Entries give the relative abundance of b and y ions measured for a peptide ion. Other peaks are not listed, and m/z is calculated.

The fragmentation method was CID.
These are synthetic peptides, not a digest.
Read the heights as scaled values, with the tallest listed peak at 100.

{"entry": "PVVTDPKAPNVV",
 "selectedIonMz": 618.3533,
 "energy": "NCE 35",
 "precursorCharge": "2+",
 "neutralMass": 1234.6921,
 "mz": [197.128,217.155,296.197,331.198,369.213,397.245,428.250,453.258,470.759,499.287,510.280,512.271,520.293,559.814,569.827,609.324,627.382,724.435,737.419,808.456,839.462,940.510,1019.552,1039.578,1118.620,1138.647],
 "rel_int": [11,2,11,2,2,9,8,2,3,6,16,67,5,100,17,49,2,90,3,11,14,28,7,38,2,2],
 "ann": ["b2","y2","b3","y3","b7++","b4","y4","b9++","y9++","y5","b10++","b5","y10++","b11++","y11++","b6","y6","y7","b7","b8","y8","y9","b10","y10","b11","y11"]}

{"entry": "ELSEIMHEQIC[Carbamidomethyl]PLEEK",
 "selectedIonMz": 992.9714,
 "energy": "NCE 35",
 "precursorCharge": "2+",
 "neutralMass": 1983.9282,
 "mz": [330.166,405.198,459.209,518.282,572.293,615.335,641.808,685.808,703.333,707.329,734.334,763.871,775.365,828.392,840.392,855.397,871.908,888.450,919.919,928.450,969.435,1016.508,1097.493,1145.551,1210.577,1282.610,1370.608,1413.650,1526.734,1580.745,1709.787,1838.830],
 "rel_int": [6,11,9,6,11,100,6,9,9,14,3,14,91,23,34,6,51,34,6,29,43,31,31,66,77,100,77,74,6,20,31,9],
 "ann": ["b3","y3","b4","y4","b5","y5","y10++","b11++","b6","y11++","b12++","y12++","y6","y13++","b7","b14++","y14++","y7","b15++","y15++","b8","y8","b9","y9","b10","y10","b11","y11","y12","b13","b14","b15"]}

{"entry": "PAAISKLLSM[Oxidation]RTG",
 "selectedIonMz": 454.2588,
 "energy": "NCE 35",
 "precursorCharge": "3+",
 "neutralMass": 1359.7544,
 "mz": [169.097,240.134,240.615,333.188,340.673,341.218,353.218,397.215,440.250,441.276,461.263,480.223,504.779,561.321,567.255,568.345,596.840,632.358,680.340,681.429,793.424,794.513],
 "rel_int": [16,10,1,2,1,6,5,9,4,2,2,4,27,26,29,14,100,53,16,9,7,3],
 "ann": ["b2","b3","y4++","y3","y6++","b7++","b4","y7++","b5","b9++","y8++","y4","y9++","y10++","y5","b6","y11++","y12++","y6","b7","y7","b8"]}

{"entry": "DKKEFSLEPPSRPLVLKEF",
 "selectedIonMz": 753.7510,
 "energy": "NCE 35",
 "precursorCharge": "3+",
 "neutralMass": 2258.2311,
 "mz": [244.129,295.129,368.187,372.224,423.224,424.729,489.251,501.267,536.308,537.777,586.303,593.353,635.376,641.880,648.335,706.401,707.870,735.367,762.943,806.459,812.938,845.513,848.451,862.473,879.993,919.015,944.514,977.494,983.062,1001.614,1008.562,1047.583,1074.547,1185.699,1282.752],
 "rel_int": [4,2,3,3,7,2,3,9,5,3,3,4,9,92,16,12,18,100,3,12,7,10,12,32,37,50,38,40,50,1,50,8,3,2,9],
 "ann": ["b2","y2","b6++","b3","y3","b7++","b8++","b4","y4","b9++","b10++","y10++","y5","y11++","b5","y12++","b12++","b6","y13++","y14++","b14++","y7","b7","b15++","y15++","b16++","y16++","b8","b17++","y8","y17++","b18++","b9","y10","y11"]}

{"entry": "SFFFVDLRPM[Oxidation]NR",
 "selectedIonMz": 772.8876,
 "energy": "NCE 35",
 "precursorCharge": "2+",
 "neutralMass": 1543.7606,
 "mz": [235.108,289.162,382.176,401.721,436.197,459.235,529.245,533.250,582.303,628.313,655.837,685.832,689.351,729.372,743.340,802.435,856.424,917.462,1012.525,1016.531,1256.613,1370.656],
 "rel_int": [2,3,12,100,1,2,9,19,5,12,5,2,2,4,32,38,1,2,29,1,2,4],
 "ann": ["b2","y2","b3","y6++","y3","y7++","b4","y4","y9++","b5","y10++","b11++","y5","y11++","b6","y6","b7","y7","b8","y8","b10","b11"]}

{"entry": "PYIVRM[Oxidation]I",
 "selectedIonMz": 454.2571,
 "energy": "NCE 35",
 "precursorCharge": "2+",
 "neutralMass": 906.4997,
 "mz": [261.123,279.137,374.207,388.710,405.731,435.238,473.276,534.307,629.377,647.391,776.412,810.454],
 "rel_int": [52,1,18,11,1,14,3,41,4,100,2,16],
 "ann": ["b2","y2","b3","b6++","y6++","y3","b4","y4","b5","y5","b6","y6"]}